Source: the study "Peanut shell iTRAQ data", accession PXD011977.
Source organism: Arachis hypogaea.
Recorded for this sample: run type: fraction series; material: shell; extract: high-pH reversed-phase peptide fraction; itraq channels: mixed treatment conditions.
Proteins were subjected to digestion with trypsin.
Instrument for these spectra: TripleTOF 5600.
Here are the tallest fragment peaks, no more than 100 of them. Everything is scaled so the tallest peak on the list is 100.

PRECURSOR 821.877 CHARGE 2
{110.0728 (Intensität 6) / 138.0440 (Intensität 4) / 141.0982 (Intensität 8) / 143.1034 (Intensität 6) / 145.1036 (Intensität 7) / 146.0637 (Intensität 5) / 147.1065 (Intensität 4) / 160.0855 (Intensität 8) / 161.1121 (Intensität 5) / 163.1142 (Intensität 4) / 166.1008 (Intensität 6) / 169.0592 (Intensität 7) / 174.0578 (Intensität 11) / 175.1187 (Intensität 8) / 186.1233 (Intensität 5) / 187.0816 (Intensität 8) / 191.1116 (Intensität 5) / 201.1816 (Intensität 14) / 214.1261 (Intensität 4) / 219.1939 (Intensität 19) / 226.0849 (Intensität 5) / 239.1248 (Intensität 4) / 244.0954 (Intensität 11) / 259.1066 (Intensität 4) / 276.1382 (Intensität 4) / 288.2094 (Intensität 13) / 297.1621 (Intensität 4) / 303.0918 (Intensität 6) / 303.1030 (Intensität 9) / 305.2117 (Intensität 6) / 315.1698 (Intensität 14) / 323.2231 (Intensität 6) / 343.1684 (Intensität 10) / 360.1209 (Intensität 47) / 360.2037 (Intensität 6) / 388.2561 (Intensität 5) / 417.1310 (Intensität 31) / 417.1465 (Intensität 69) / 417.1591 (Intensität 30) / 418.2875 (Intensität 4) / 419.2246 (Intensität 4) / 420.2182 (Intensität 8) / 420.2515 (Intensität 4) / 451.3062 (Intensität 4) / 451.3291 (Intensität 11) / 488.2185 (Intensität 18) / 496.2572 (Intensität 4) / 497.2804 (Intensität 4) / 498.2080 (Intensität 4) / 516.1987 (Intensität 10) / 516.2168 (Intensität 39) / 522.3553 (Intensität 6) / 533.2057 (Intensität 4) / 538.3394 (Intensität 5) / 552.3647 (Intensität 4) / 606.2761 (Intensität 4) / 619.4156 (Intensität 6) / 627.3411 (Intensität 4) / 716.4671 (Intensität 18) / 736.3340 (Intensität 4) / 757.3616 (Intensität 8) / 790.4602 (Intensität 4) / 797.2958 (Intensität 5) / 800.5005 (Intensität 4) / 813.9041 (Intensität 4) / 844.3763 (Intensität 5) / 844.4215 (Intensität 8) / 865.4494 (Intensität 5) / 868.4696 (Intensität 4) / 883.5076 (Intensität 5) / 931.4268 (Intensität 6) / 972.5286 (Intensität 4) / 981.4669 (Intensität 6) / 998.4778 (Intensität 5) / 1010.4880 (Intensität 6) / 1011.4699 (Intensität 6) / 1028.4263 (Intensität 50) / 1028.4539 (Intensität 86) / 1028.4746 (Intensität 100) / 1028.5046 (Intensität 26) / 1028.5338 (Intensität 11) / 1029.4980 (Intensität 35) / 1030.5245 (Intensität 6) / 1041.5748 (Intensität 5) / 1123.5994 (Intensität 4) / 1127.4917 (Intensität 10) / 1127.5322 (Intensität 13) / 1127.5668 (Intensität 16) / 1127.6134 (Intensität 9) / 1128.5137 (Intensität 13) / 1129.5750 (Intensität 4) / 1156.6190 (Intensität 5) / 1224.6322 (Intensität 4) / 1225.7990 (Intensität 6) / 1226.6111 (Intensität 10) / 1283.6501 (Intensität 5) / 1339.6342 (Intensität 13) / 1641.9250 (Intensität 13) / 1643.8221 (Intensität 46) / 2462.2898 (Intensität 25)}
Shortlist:
1. [Acetyl]-MEGGVVPSSSSSSAYR: 0.99
Modified residues: acetylation on the N-terminus; Formula: C67H107N19O27S; Matched intensity: 32%; Cleavages seen: 11 of 15; Measured neutral mass: 1641.739 Da; Order not fixed by the main ion series: S13-Y15
Assigned peaks: a1 = 146.0637, b1 = 174.0578, y1 = 175.1187, int. EGG-H2O = 226.0849, int. EGG = 244.0954, b2 = 303.1030, b3 = 360.1209, b4 = 417.1465, a5 = 488.2185, y4 = 496.2572, b5-H2O = 498.2080, b5 = 516.2168, y7 = 757.3616, y8 = 844.3763, y9 = 931.4268, y10 = 1028.4746, y11 = 1127.5322, y12 = 1226.6111, y13 = 1283.6501